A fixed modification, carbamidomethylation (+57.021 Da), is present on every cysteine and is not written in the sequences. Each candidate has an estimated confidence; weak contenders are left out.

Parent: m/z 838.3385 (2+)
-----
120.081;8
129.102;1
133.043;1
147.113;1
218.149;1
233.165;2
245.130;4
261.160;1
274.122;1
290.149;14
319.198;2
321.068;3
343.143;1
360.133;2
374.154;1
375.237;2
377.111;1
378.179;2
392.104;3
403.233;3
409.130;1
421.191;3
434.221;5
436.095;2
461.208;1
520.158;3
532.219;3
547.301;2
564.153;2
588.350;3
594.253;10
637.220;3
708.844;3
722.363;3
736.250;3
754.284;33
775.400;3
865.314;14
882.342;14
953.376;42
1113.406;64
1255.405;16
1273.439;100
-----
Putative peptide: AAFLCCAQCCDTAK (confidence 99%)
Modifications: only the fixed ones
Molecular formula: C66H106N20O23S4
Precursor mass error: +0.1 ppm
Share of listed intensity explained: 88%
Bonds covered: 11 of 13
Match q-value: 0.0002
Measured neutral mass: 1674.662 Da
Peak labels: [(120.081, "imm. F"), (129.102, "y1-H2O"), (133.043, "imm. C(cam)"), (147.113, "y1"), (218.149, "y2"), (233.165, "int FL-CO"), (261.160, "int FL"), (274.122, "int LC"), (290.149, "b3"), (319.198, "y3"), (321.068, "int CC"), (360.133, "int CAQ"), (375.237, "a4"), (377.111, "int CDT"), (392.104, "int CCA"), (403.233, "b4"), (421.191, "int FLC"), (434.221, "y4"), (436.095, "int CCD"), (564.153, "int QCCD"), (594.253, "y5"), (637.220, "y10^2"), (754.284, "y6"), (865.314, "y7-NH3"), (882.342, "y7"), (953.376, "y8"), (1113.406, "y9"), (1273.439, "y10")]

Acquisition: Sample origin: Polytomella sp. SAG 198.80. Sample details: strain: SAG 198.80; material: cells; medium: HAP medium with acetate (1 gC/L); time: exponential growth phase. The digesting enzyme was trypsin. Instrument for these spectra: Q Exactive HF.